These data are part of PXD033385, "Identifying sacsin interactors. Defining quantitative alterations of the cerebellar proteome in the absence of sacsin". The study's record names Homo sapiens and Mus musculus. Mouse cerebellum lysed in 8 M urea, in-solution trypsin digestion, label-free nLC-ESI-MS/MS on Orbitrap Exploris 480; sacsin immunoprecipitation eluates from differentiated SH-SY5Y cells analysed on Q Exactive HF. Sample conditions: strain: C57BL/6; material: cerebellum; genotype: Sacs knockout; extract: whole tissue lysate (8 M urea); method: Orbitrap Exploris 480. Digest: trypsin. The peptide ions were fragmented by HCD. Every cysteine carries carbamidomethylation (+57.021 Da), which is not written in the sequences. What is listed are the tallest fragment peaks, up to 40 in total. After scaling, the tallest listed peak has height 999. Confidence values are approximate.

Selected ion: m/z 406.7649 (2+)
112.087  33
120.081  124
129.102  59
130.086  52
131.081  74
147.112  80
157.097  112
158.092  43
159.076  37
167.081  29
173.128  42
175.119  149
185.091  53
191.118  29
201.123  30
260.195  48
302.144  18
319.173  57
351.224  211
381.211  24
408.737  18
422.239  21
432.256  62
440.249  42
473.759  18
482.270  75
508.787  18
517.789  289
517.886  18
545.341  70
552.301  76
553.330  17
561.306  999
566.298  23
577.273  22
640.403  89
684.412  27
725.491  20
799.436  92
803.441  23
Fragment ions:
y1 +K 147.112
y2 +L 260.195
y7 725.491
b2 +SL 201.123
b5 +S(-h2o)GL 440.249
b6 +I 553.330
y1-H2O 129.102
y1-NH3 130.086
b5-H2O 422.239
a2 173.128
Proposed peptide: SLS(-h2o)GLILK
Certainty: 35%
Other possibilities: -